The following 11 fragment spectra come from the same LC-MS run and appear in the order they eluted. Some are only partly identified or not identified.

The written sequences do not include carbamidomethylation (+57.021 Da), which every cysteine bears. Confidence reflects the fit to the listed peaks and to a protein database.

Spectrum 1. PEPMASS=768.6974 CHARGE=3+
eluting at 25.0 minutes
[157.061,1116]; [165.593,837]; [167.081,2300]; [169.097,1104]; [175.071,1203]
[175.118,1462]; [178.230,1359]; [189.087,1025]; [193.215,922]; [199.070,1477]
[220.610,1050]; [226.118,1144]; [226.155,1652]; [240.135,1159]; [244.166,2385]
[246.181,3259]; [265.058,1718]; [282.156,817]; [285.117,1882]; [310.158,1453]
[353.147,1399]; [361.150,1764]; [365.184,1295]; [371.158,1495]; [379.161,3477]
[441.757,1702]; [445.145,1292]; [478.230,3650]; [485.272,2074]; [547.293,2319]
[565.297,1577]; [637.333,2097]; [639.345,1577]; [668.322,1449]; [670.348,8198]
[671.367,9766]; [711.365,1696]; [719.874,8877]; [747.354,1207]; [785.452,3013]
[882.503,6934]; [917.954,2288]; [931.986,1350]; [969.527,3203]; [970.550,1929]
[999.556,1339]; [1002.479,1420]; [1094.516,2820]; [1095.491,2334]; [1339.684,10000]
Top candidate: SSQPS[+79.9663]PTTVPASDSPPAKQDVK
Probability: 0.70
Also possible: S[+79.9663]SQPSPTTVPASDSPPAKQDVK (0.05); SS[+79.9663]QPSPTTVPASDSPPAKQDVK (0.05); anything else (0.20)
Localization is not certain.
Precursor neutral mass: 2303.070 Da
Marked peaks, assuming the first: 1339.684 [y13] | 671.367 [y6-NH3] | 719.874 [y14^2] | 670.348 [y13^2] | 882.503 [y8] | 246.181 [y2] | 969.527 [y9] | 785.452 [y7] | 637.333 [int(PPAKQD)] | 485.272 [y9^2] | 285.117 [b3-H2O] | 265.058 [int(PS[+79.9663])] | 441.757 [y8^2] | 711.365 [y14-NH3^2] | 639.345 [int(PAKQDV)] | 371.158 [int(PASD)] | 175.071 [b2] | 226.118 [int(QP)] | 157.061 [b2-H2O] | 169.097 [int(PA)]

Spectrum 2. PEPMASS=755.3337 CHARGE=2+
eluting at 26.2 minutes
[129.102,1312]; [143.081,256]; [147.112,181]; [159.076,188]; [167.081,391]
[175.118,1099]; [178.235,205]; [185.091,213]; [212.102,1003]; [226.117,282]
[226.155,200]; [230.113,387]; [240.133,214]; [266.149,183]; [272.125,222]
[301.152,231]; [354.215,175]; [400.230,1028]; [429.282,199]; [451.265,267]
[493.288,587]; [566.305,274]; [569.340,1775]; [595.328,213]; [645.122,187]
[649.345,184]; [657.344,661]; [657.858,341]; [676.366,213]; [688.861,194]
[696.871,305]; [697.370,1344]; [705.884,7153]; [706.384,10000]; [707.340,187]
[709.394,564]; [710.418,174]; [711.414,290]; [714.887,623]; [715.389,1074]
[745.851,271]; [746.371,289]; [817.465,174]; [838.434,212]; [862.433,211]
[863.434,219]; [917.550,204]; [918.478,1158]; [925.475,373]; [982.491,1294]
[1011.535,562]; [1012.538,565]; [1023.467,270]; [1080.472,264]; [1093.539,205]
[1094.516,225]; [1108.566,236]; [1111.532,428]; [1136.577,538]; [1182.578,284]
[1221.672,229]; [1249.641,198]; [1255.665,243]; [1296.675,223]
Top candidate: ASAAEGSEAS[+79.9663]PPSLR
Probability: 0.98
Error: +1.3 ppm | Intensity explained: 19% | Precursor neutral mass: 1508.653 Da
Marked peaks: 569.340 [y5] | 982.491 [y10-H3PO4] | 175.118 [y1] | 212.102 [b3-H2O] | 709.394 [y7-H3PO4] | 1111.532 [y11-H3PO4] | 230.113 [b3] | 925.475 [y9-H3PO4] | 1182.578 [y12-H3PO4] | 1023.467 [y9] | 1080.472 [y10] | 301.152 [b4] | 838.434 [y8-H3PO4] | 159.076 [b2]

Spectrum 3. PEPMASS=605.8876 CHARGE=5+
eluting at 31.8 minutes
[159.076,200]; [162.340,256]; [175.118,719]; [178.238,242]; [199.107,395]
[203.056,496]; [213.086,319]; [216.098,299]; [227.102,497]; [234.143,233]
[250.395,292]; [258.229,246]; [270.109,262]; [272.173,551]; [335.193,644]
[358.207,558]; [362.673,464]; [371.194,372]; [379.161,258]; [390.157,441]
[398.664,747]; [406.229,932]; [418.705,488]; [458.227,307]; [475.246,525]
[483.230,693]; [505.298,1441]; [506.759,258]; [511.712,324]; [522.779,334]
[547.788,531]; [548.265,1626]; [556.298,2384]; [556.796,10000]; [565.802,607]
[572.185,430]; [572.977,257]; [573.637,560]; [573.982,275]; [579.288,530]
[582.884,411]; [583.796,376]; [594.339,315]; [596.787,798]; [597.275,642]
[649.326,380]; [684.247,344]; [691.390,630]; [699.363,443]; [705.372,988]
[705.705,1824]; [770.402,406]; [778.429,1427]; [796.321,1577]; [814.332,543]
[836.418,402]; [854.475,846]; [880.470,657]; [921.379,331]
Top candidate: ES[+79.9663]RQESDPEDDDVKKPALQSSVVATSK
Probability: 0.60
Also possible: ESRQES[+79.9663]DPEDDDVKKPALQSSVVATSK (0.30)
Localization is not certain.
Precursor neutral mass: 3024.402 Da
Marked peaks, assuming the first: 705.705 [y20^3+i] | 505.298 [y5] | 778.429 [y8] | 705.372 [y20^3] | 406.229 [y4] | 483.230 [b4-H3PO4] | 335.193 [y3] | 691.390 [y7] | 814.332 [b7-H3PO4] | 594.339 [y12^2] | 234.143 [y2]

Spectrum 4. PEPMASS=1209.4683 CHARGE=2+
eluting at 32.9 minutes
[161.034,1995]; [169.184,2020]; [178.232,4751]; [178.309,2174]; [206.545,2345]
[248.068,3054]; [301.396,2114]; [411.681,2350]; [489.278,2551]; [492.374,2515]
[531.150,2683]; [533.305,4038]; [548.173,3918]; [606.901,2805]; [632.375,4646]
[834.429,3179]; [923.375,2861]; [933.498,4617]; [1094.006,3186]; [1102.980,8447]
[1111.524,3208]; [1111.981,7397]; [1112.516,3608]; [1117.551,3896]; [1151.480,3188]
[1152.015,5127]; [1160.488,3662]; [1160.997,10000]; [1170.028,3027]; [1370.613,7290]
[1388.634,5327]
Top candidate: SCDNASAKS[+79.9663]SDS[+79.9663]DVSDVSAISR
Probability: 0.55
Also possible: SCDNASAKSS[+79.9663]DS[+79.9663]DVSDVSAISR (0.25); SCDNAS[+79.9663]AKSSDS[+79.9663]DVSDVSAISR (0.05); anything else (0.15)
Localization is not certain.
Precursor neutral mass: 2416.922 Da
Marked peaks, assuming the first: 632.375 [y6] | 933.498 [y9] | 533.305 [y5] | 548.173 [b5] | 1117.551 [y11-H3PO4] | 1160.488 [precursor-H3PO4^2] | 834.429 [y8] | 248.068 [b2] | 531.150 [b5-NH3]

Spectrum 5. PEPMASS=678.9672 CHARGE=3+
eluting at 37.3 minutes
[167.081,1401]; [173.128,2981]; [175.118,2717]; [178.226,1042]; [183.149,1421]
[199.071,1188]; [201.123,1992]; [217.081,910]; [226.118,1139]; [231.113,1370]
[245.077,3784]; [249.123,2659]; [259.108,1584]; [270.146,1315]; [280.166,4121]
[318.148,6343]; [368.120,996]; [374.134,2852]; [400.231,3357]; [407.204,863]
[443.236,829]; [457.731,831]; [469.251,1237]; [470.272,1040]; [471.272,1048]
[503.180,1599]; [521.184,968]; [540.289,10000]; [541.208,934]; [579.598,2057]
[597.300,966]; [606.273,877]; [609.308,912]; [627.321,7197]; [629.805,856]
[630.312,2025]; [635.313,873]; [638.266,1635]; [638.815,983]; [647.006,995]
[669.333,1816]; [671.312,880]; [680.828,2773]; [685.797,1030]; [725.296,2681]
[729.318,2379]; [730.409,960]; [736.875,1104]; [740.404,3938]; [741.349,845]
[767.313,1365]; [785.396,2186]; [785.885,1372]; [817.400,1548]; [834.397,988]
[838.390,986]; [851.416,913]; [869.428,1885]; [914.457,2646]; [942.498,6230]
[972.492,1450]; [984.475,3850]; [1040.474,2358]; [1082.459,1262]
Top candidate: SLS[+79.9663]PLSGTTDTKAES[+79.9663]PAGR
Probability: 0.90
Error: +4.4 ppm | Intensity explained: 20% | Precursor neutral mass: 2033.880 Da
Marked peaks: 400.231 [y4] | 173.128 [a2] | 175.118 [y1] | 729.318 [y14^2] | 785.396 [y16-H3PO4^2] | 201.123 [b2] | 669.333 [y7-H3PO4] | 767.313 [y7] | 270.146 [b3-H3PO4] | 469.251 [y5-H3PO4] | 736.875 [y15-H3PO4^2] | 685.797 [y13^2] | 368.120 [b3] | 834.397 [y16^2]

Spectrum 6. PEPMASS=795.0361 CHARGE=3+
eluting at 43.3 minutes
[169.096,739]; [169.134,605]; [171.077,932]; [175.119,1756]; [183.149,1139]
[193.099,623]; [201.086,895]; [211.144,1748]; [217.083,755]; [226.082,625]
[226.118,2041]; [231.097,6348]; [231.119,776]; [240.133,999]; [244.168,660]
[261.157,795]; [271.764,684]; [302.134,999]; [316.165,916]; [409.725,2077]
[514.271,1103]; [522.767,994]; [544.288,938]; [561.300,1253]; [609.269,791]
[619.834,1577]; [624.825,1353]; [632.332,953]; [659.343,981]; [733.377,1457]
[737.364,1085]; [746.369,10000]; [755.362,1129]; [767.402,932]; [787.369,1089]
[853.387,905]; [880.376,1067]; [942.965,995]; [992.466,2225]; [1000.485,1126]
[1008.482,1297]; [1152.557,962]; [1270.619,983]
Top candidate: LPVSVDSS[+79.9663]PPTAGSSSTTASNVNK
Probability: 0.55
Also possible: LPVSVDS[+79.9663]SPPTAGSSSTTASNVNK (0.15); LPVS[+79.9663]VDSSPPTAGSSSTTASNVNK (0.10); LPVSVDSSPPT[+79.9663]AGSSSTTASNVNK (0.05); anything else (0.15)
Localization is not certain.
Precursor neutral mass: 2382.086 Da
Marked peaks, assuming the first: 211.144 [b2] | 733.377 [y7] | 1008.482 [y10] | 561.300 [y5] | 183.149 [a2] | 1152.557 [y12] | 632.332 [y6] | 767.402 [b8-H3PO4] | 261.157 [y2]

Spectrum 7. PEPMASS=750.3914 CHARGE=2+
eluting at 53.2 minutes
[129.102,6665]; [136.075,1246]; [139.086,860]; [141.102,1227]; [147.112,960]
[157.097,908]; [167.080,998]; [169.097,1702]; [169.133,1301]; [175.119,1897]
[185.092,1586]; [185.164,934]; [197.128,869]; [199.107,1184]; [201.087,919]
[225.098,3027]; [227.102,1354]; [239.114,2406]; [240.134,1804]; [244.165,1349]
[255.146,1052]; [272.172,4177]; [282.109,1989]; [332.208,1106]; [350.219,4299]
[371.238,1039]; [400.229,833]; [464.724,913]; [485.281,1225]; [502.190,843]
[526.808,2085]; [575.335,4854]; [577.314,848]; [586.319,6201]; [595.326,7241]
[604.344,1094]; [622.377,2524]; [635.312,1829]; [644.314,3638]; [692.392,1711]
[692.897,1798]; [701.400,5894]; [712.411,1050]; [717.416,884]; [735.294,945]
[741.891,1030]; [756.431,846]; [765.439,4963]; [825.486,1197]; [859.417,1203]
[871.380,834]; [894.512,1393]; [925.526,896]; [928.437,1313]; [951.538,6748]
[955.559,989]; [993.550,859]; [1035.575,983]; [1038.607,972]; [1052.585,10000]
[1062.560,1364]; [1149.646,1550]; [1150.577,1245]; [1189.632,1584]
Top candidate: LVHTGS[+79.9663]LNINVPR
Probability: 0.99
Error: +1.7 ppm | Intensity explained: 46% | Precursor neutral mass: 1498.768 Da
Marked peaks: 1052.585 [y10-H3PO4] | 595.326 [y11-H3PO4^2] | 951.538 [y9-H3PO4] | 701.400 [precursor-H3PO4^2] | 350.219 [b3] | 272.172 [y2] | 644.314 [y11^2] | 239.114 [int(HT)] | 175.119 [y1] | 635.312 [y11-H2O^2] | 1189.632 [y11-H3PO4] | 894.512 [y8-H3PO4] | 169.133 [int(VP-CO)] | 485.281 [y4] | 825.486 [y7] | 332.208 [b3-H2O] | 255.146 [y2-NH3] | 712.411 [y6] | 371.238 [y3] | 185.164 [a2] | 197.128 [int(VP)] | 577.314 [b6-H3PO4]

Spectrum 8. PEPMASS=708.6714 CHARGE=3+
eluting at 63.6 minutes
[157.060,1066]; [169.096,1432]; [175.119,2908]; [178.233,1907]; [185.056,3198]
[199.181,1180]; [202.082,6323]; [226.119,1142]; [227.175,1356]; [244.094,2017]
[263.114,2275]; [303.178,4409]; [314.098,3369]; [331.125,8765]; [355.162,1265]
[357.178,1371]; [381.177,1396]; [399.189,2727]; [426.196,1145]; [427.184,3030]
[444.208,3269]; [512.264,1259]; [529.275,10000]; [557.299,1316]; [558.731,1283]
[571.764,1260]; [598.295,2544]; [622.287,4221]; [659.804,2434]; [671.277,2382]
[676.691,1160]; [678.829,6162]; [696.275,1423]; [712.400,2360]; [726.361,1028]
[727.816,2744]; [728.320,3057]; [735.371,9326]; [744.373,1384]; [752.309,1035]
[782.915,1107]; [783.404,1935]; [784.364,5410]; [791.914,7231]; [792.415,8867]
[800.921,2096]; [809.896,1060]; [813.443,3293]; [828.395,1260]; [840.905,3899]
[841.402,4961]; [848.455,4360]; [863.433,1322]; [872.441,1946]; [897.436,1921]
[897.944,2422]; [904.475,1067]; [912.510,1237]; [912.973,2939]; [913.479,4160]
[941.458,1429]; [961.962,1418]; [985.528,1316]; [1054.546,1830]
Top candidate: SNELLLLTSREGDS[+79.9663]PEQR
Probability: 0.99
Error: +1.3 ppm | Intensity explained: 75% | Precursor neutral mass: 2122.992 Da
Marked peaks: 529.275 [y4] | 735.371 [y13-H3PO4^2] | 792.415 [y14-H3PO4^2+i] | 331.125 [b3] | 791.914 [y14-H3PO4^2] | 202.082 [b2] | 678.829 [y12-H3PO4^2] | 784.364 [y13^2] | 841.402 [y14^2+i] | 303.178 [y2] | 848.455 [y15-H3PO4^2] | 622.287 [y11-H3PO4^2] | 913.479 [y16-H3PO4^2+i] | 840.905 [y14^2] | 314.098 [b3-NH3] | 444.208 [b4] | 185.056 [b2-NH3] | 728.320 [y12^2+i] | 427.184 [b4-NH3] | 912.973 [y16-H3PO4^2] | 175.119 [y1] | 727.816 [y12^2] | 598.295 [y5-H3PO4] | 897.944 [y15^2+i] | 671.277 [y11^2] | 244.094 [int(NE)] | 897.436 [y15^2] | 696.275 [y5] | 961.962 [y16^2] | 357.178 [int(NEL)] | 227.175 [int(LL)] | 557.299 [b5] | 355.162 [int(PEQ)] | 571.764 [y10-H3PO4^2] | 199.181 [int(LL-CO)] | 426.196 [b4-H2O]

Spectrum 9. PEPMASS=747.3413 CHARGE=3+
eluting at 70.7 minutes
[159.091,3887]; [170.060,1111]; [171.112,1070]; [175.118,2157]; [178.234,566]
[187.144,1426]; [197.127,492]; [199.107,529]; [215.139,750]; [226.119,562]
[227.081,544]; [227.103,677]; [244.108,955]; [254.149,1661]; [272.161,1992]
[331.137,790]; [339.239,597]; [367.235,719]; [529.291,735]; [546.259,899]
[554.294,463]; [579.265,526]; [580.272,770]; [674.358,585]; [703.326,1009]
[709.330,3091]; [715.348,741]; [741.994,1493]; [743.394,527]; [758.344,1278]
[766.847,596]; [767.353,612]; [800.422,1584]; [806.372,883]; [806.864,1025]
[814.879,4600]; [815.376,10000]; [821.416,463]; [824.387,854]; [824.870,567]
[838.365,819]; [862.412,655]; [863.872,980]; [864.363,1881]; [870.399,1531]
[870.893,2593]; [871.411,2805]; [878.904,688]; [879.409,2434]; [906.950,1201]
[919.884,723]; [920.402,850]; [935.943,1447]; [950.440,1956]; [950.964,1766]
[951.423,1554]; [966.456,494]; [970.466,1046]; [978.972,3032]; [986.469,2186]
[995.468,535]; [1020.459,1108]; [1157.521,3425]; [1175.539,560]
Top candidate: WGSALLSRNHS[+79.9663]LEEEFER
Probability: 0.90
Also possible: WGS[+79.9663]ALLSRNHSLEEEFER (0.05)
Localization is not certain.
Error: -1.7 ppm | Intensity explained: 18% | Precursor neutral mass: 2239.002 Da
Marked peaks, assuming the first: 159.091 [imm. W] | 1157.521 [y9-H3PO4] | 175.118 [y1] | 951.423 [y7] | 1020.459 [y8-H3PO4] | 244.108 [b2] | 838.365 [y6] | 331.137 [b3] | 580.272 [y4] | 226.119 [y3^2] | 579.265 [y9-H3PO4^2]

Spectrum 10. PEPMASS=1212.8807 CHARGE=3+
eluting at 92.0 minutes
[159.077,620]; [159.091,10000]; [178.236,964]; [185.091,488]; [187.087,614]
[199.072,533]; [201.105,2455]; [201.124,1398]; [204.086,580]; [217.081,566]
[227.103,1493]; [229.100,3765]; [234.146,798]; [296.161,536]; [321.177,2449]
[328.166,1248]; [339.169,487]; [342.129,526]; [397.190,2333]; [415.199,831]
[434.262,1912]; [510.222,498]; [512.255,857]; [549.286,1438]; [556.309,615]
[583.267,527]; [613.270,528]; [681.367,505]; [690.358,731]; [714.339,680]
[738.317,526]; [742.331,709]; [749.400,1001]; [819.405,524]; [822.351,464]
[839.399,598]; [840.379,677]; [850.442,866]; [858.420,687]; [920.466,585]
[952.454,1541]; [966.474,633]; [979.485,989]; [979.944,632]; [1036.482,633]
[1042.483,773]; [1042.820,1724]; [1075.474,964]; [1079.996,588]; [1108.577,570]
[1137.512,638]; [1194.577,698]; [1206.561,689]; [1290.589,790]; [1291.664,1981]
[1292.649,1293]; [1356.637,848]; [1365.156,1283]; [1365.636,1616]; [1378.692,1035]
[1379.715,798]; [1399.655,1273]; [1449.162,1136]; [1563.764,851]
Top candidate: DLWPMVS[+79.9663]PEDTQSLSFSEESPSKETSLDISSK
Probability: 0.50
Also possible: DLWPMVSPEDTQSLSFS[+79.9663]EESPSKETSLDISSK (0.10); DLWPMVSPEDTQSLS[+79.9663]FSEESPSKETSLDISSK (0.10); DLWPMVSPEDTQS[+79.9663]LSFSEESPSKETSLDISSK (0.10); anything else (0.20)
Localization is not certain.
Precursor neutral mass: 3635.620 Da
Marked peaks, assuming the first: 159.091 [imm. W] | 321.177 [y3] | 397.190 [b3-H2O] | 1291.664 [y12] | 434.262 [y4] | 549.286 [y5] | 201.124 [a2] | 328.166 [int(PMV)] | 1378.692 [y13] | 749.400 [y7] | 979.485 [y9] | 850.442 [y8] | 512.255 [b4] | 415.199 [b3] | 234.146 [y2] | 342.129 [int(PED)]

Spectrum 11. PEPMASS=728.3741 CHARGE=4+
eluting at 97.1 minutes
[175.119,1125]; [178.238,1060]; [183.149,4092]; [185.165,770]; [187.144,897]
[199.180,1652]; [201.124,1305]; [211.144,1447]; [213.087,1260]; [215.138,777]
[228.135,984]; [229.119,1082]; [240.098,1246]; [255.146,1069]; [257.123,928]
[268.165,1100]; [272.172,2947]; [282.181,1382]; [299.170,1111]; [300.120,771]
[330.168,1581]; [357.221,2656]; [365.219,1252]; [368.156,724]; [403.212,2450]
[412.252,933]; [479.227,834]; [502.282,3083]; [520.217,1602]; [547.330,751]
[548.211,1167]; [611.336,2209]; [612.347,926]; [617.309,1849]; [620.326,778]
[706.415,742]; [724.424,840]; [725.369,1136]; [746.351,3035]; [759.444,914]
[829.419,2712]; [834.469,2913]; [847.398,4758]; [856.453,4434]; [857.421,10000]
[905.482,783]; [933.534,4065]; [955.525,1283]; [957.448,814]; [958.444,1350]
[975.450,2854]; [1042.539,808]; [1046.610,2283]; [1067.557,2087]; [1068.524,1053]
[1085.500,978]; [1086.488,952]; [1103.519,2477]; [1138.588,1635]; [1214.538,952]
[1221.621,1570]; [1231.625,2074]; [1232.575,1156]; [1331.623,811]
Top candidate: IPVPSS[+79.9663]PVPIATIDLVQQQTEDVMPR
Probability: 0.70
Also possible: IPVPS[+79.9663]SPVPIATIDLVQQQTEDVMPR (0.25)
Localization is not certain.
Precursor neutral mass: 2909.467 Da
Marked peaks, assuming the first: 857.421 [b8] | 847.398 [y7] | 183.149 [a2] | 502.282 [y4] | 746.351 [y6] | 272.172 [y2] | 975.450 [y8] | 829.419 [a8] | 1103.519 [y9] | 403.212 [y3] | 611.336 [int(PIATID)] | 1067.557 [b10] | 617.309 [y5] | 1138.588 [b11] | 330.168 [int(TID)] | 1221.621 [b12-H2O] | 211.144 [b2] | 282.181 [int(PIA)] | 201.124 [int(ID-CO)] | 548.211 [int(PVPSS[+79.9663])] | 175.119 [y1] | 229.119 [int(ID)] | 255.146 [y2-NH3] | 228.135 [int(VQ)] | 1085.500 [y9-H2O] | 1086.488 [y9-NH3] | 1214.538 [y10-NH3] | 257.123 [int(QQ)] | 759.444 [b8-H3PO4] | 187.144 [int(TI-CO)] | 479.227 [y8-H2O^2] | 957.448 [y8-H2O] | 215.138 [int(TI)]

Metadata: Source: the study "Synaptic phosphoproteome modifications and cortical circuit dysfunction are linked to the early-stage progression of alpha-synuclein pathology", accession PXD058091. The sample under study is from Mus musculus. Mice were injected in the cortex or striatum with mouse alpha-synuclein preformed fibrils (PFFs) or monomeric alpha-synuclein as control to model early synucleinopathy. Phosphoproteomics of sensorimotor cortex homogenates 3 months post-injection compares PFF- versus monomer-injected animals for each injection site. Sample conditions: strain: C57; material: sensorimotor cortex homogenate; treatment: alpha-synuclein preformed fibrils; time: 3 months post-injection; extract: phosphopeptide enrichment (PolyMAC). Digestion of the proteins employed trypsin. Run on Orbitrap Fusion Lumos, fragmented with HCD.